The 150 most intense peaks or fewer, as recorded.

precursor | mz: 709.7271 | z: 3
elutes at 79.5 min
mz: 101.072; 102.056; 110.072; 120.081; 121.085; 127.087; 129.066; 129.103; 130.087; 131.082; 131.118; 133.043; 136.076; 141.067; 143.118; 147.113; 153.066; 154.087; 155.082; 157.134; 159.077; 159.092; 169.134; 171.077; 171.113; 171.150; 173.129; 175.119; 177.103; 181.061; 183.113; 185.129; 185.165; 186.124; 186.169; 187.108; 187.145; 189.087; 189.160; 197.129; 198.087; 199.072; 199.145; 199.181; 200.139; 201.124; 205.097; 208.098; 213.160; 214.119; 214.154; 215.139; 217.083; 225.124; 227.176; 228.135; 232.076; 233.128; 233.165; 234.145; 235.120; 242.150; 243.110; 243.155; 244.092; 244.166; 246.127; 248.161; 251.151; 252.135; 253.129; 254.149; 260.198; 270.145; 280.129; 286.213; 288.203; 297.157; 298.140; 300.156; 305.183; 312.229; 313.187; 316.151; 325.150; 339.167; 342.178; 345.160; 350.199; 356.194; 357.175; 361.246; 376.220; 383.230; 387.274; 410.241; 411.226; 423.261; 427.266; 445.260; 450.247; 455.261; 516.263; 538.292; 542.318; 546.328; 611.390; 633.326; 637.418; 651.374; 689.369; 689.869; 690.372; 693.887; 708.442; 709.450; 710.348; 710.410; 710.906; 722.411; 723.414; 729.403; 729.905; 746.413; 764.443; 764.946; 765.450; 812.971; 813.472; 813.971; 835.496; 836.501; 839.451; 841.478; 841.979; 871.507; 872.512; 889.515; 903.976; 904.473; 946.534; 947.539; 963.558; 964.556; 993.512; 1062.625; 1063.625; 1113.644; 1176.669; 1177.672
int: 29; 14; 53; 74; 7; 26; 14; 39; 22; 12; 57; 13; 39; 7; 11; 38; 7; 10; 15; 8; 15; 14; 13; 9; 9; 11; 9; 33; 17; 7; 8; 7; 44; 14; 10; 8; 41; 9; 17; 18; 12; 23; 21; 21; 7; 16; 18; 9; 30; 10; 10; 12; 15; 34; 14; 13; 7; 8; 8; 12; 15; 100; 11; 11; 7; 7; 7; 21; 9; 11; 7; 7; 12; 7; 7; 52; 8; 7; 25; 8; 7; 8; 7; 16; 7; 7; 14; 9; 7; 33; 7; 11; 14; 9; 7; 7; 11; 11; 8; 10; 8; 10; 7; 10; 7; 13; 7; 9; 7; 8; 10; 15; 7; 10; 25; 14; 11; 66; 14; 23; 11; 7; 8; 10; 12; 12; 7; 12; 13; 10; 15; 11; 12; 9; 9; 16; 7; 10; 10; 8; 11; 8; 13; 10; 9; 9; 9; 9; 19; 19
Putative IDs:
1) ESVLQLAC(cam)LK(gg)YPHLITK: confident
Modifications: carbamidomethylation on C8 and a diglycine remnant of ubiquitin on K10; Molecular formula: C96H159N25O27S; Calculated mass: 2126.1558 Da; Precursor mass error: +1.7 ppm; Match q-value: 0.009; Protein match: Helicase ARIP4 (RAD54L2, Q9Y4B4); Protein's organism: Homo sapiens; Precursor neutral mass: 2126.159 Da
Fragment ions:
m/z 147.113: y1
m/z 248.161: y2
m/z 361.246: y3
m/z 611.390: y5
m/z 871.507: y7
m/z 1113.644: y8
m/z 693.887: y10^2
m/z 729.403: y11^2
m/z 217.083: b2
m/z 316.151: b3
m/z 129.103: y1-H2O
m/z 130.087: y1-NH3
m/z 199.072: b2-H2O
m/z 298.140: b3-H2O
m/z 411.226: b4-H2O
m/z 102.056: a1
m/z 189.087: a2
m/z 101.072: immonium Q
m/z 110.072: immonium H
m/z 133.043: immonium C(cam)
m/z 136.076: immonium Y
m/z 729.905: y11^2 M+1
m/z 872.512: y7 M+1

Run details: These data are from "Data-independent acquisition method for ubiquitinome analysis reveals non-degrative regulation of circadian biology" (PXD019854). Origin (species): Homo sapiens. The sample: strain: U2OS; material: cells; treatment: MG132 (proteasome inhibitor); dose: 10 µM; time: 4 h; medium: DMEM with 10% fetal bovine serum; extract: diGly (K-ε-GG) antibody enrichment; fraction: pool P2. Enzymatic digestion was performed using trypsin. Instrument: Q Exactive, HCD.